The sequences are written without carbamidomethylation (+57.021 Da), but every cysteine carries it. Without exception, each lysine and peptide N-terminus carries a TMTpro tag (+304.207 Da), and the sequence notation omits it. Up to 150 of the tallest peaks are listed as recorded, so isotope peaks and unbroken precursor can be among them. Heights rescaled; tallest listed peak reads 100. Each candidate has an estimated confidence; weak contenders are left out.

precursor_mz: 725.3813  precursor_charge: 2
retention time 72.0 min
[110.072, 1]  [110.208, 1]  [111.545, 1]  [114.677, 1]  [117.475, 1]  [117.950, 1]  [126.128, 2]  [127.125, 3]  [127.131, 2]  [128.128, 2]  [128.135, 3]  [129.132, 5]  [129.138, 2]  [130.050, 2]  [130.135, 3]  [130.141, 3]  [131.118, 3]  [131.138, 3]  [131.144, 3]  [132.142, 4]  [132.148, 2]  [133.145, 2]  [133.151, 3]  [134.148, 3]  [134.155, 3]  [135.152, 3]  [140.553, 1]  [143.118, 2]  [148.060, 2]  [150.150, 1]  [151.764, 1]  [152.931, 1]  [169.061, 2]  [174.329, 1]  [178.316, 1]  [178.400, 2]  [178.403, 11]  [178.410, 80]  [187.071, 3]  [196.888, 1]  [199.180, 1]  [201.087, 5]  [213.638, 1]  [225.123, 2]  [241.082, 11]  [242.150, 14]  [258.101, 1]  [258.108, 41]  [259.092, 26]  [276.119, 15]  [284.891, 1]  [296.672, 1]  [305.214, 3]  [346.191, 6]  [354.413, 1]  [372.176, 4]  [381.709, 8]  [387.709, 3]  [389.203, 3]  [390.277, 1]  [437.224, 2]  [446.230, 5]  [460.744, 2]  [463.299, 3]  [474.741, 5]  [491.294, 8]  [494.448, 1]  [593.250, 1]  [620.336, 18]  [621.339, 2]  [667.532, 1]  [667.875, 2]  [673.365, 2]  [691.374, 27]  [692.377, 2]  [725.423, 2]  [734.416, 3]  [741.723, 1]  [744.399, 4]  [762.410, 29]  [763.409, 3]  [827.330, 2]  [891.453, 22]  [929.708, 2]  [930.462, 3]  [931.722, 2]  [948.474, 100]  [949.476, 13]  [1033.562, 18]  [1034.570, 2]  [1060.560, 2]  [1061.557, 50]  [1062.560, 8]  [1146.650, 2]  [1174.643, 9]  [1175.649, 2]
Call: WEAAEGLLQE, 99%
Molecular formula: C59[13C]7H101N13[15N]2O21 | Calculated monoisotopic mass: 1448.7472 Da | Intensity explained: 74% | Bond coverage: 9 of 9 | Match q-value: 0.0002 | Termini: one end was not made by the enzyme
Explained peaks: 126.128 reporter; 127.125 reporter; 127.131 reporter; 128.128 reporter; 128.135 reporter; 129.132 reporter; 129.138 reporter; 130.050 y1-18; 130.135 reporter; 130.141 reporter; 131.138 reporter; 131.144 reporter; 132.142 reporter; 132.148 reporter; 133.145 reporter; 133.151 reporter; 134.148 reporter; 134.155 reporter; 135.152 reporter; 148.060 y1; 169.061 internal EG-18; 187.071 internal EG; 201.087 internal EA; 242.150 internal LQ; 258.108 y2-18; 259.092 y2-17; 276.119 y2; 305.214 tag ion; 372.176 y3-17; 389.203 y3; 463.299 a1; 491.294 b1; 620.336 b2; 621.339 b2 13C; 673.365 b3-18; 691.374 b3; 692.377 b3 13C; 734.416 a4; 744.399 b4-18; 762.410 b4; 763.409 b4 13C; 891.453 b5; 930.462 b6-18; 948.474 b6; 949.476 b6 13C; 1033.562 a7; 1034.570 a7 13C; 1061.557 b7; 1062.560 b7 13C; 1146.650 a8; 1174.643 b8; 1175.649 b8 13C

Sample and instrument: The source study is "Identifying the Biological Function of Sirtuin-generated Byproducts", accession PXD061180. The sample material stems from Homo sapiens. Sample conditions: strain: HCT116; material: cell lysate; extract: soluble fraction after 48-58 °C heat gradient; multiplexed treatments: water control, O-acetyl-ADP-ribose, ADP-ribose, nicotinamide, NAD, AMP (1 mM each). Digestion of the proteins employed trypsin. MS2 spectra: HCD, acquired on Orbitrap Fusion Lumos.